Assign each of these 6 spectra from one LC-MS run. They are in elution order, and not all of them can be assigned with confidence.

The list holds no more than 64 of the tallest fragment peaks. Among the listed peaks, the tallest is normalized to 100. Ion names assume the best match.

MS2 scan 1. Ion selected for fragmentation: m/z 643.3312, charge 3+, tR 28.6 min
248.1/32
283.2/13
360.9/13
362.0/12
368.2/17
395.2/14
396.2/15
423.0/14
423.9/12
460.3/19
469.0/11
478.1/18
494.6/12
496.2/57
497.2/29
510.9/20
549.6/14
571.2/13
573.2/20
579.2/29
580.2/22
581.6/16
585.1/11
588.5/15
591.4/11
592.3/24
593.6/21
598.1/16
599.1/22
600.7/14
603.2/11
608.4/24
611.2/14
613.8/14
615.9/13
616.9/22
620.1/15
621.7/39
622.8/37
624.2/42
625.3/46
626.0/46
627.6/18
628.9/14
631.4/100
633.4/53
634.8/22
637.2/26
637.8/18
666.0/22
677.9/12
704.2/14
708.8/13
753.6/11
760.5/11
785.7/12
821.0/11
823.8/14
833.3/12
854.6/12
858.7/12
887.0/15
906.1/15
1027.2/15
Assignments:
ion	m/z
y3 +FTR	423.0
b6	633.4
b12++	625.3
p-H2O+++	637.2
Peptide matches: {"HGKPVNAESQNSVGVFTR selected as M+1": "45%"}

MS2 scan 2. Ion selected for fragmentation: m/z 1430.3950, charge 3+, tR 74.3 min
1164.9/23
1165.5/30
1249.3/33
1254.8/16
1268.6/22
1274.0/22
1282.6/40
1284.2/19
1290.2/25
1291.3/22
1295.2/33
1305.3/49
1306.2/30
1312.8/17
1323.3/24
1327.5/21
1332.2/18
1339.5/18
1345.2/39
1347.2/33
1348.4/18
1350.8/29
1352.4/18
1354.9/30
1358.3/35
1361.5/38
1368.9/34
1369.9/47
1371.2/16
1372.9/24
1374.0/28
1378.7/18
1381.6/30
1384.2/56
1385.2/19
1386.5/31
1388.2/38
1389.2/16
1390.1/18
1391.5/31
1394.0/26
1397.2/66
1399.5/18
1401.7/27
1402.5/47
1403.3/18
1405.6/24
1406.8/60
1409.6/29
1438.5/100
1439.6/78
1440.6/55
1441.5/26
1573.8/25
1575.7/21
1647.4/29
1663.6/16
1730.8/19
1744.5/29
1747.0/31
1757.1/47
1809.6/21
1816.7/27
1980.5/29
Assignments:
ion	m/z
y14	1438.5
y25++	1358.3
b14	1573.8
b23++	1305.3
b32++	1757.1
y14 isotope	1439.6
Peptide matches: {"LQAIHLEGEKEIVIYQ(deam)DDLEGDVQIPGPPTNVQASEVSR selected as M+1": "30%", "LQ(deam)AIHLEGEKEIVIYQDDLEGDVQIPGPPTNVQASEVSR selected as M+1": "10%"}

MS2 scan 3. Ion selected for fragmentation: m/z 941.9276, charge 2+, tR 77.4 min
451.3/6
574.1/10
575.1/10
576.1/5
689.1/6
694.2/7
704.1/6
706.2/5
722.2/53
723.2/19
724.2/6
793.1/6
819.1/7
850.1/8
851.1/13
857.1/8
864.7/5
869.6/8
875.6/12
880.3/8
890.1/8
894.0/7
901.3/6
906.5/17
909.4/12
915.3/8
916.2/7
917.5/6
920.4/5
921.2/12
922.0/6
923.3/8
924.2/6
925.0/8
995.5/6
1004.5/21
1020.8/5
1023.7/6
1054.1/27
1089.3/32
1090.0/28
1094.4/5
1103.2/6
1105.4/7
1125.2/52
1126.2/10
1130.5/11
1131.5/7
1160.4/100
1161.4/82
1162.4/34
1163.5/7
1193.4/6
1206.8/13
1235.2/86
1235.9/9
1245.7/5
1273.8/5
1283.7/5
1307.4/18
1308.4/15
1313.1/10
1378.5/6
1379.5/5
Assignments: no assignments
Peptide matches: no reliable match

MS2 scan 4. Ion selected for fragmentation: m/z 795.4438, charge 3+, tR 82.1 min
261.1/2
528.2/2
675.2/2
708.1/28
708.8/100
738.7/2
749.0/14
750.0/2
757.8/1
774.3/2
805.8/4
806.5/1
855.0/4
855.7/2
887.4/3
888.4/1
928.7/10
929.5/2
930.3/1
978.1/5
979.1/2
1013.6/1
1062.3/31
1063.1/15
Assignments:
ion	m/z
y13++	749.0
y14++ +L	805.8
y15++ +V	855.0
y16++ +F	928.7
y17++ +V	978.1
y19++ +PA	1062.3
y19+++	708.8
b2 +LF	261.1
b5 +PAV	528.2
b7 +FV	774.3
b8 +L	887.4
b8 isotope	888.4
Peptide matches: {"LFPAVFVLPTHQNVVQFELGK selected as M+1": "90%"}

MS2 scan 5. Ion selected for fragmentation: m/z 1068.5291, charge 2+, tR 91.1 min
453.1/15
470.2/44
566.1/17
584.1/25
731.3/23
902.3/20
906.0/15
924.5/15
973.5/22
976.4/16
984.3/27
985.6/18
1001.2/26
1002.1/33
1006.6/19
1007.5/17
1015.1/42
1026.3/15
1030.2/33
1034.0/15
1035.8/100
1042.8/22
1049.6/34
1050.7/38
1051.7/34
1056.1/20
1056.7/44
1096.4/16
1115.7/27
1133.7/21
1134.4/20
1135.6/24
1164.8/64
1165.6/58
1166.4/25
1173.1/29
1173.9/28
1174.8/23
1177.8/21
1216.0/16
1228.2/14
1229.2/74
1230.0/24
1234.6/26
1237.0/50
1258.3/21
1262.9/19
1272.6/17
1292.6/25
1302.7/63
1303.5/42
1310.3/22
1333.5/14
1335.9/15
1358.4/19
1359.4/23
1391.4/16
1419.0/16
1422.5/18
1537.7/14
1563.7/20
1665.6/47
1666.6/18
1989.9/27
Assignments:
ion	m/z
y4	470.2
y8	1006.6
y9 +Q(deam)	1135.6
y10 +V	1234.6
y13 +SEL	1563.7
b8	902.3
b9 +V	1001.2
b12 +Q(deam)EY	1422.5
b13 +D	1537.7
b17	1989.9
b9-NH3	984.3
a9	973.5
Peptide matches: {"NVDMLSELVQ(deam)EYDEPILK": "65%"}

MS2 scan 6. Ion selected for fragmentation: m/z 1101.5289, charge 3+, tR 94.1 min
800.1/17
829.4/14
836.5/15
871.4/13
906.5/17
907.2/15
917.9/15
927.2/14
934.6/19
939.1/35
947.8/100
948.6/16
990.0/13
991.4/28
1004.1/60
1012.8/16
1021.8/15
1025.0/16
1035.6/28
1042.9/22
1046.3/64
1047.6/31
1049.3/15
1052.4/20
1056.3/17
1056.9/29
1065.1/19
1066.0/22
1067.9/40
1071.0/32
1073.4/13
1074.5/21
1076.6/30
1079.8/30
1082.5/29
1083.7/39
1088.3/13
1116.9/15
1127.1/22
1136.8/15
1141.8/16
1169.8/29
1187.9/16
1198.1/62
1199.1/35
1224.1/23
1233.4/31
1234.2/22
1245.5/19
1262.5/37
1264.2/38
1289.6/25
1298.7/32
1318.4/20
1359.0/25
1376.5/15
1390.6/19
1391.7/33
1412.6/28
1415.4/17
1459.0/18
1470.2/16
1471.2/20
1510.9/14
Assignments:
ion	m/z
y7	829.4
y17++	947.8
y18++ +L	1004.1
y21++ +ETT	1169.8
y22++ +G	1198.1
y26++	1412.6
b7	836.5
b8 +A	907.2
b13-H2O	1390.6
Peptide matches: {"SLYDDIEAGETTLPGDAIHTMIENLQPETK selected as M+1": "35%", "SLYDDIEAGETTLPGDAIHTMIEN(deam)LQPETK": "5%"}

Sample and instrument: The proteins were cleaved with trypsin. Fragmentation type: CID. Fragments were measured at unit resolution, so match them within 0.5 m/z.